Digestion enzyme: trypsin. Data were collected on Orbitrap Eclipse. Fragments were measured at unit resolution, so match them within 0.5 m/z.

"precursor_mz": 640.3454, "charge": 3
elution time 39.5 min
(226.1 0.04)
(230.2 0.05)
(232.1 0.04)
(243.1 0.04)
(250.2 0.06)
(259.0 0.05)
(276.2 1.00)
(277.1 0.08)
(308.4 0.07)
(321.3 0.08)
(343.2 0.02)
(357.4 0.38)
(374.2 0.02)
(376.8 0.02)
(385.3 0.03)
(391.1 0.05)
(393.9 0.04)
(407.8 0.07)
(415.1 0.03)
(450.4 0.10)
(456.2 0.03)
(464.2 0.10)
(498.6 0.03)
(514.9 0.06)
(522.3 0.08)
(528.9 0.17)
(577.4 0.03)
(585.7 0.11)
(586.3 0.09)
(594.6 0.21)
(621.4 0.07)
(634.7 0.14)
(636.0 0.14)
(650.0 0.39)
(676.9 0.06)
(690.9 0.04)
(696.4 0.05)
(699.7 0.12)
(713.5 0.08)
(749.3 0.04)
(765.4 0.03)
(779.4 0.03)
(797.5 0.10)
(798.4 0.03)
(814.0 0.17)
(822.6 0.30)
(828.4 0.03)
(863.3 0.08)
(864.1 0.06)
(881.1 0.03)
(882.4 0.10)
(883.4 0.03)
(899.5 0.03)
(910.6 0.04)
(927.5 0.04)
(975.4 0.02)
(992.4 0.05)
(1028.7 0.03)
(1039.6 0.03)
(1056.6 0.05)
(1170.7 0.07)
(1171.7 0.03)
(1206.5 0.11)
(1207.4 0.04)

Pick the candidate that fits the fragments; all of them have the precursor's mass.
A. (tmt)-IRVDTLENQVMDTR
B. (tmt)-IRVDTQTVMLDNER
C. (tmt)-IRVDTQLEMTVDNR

(tmt)-IRVDTLENQVMDTR, listed as A. Looking at matched b and y ions, we get 23 for A, 7 for B and 7 for C.

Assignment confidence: confident
Assigned peaks: 250.2 is b(2) 2+ | 276.2 is y(2) | 343.2 is b(1) | 357.4 is b(4) 2+ | 374.2 is y(3)-NH3 | 391.1 is y(3) | 407.8 is b(5) 2+ | 464.2 is b(6) 2+ | 522.3 is y(4) | 528.9 is b(7) 2+ | 585.7 is b(8) 2+ | 621.4 is y(5) | 634.7 is precursor-H2O 3+ | 650.0 is b(9) 2+ | 696.4 is b(4)-NH3 | 699.7 is b(10) 2+ | 713.5 is b(4) | 749.3 is y(6) | 797.5 is b(5)-NH3 | 798.4 is b(5)-NH3 isotope | 822.6 is b(12) 2+ | 910.6 is b(6)-NH3 | 927.5 is b(6) | 992.4 is y(8) | 1039.6 is b(7)-NH3 | 1056.6 is b(7) | 1170.7 is b(8) | 1171.7 is b(8) isotope | 1206.5 is y(10) | 1207.4 is y(10) isotope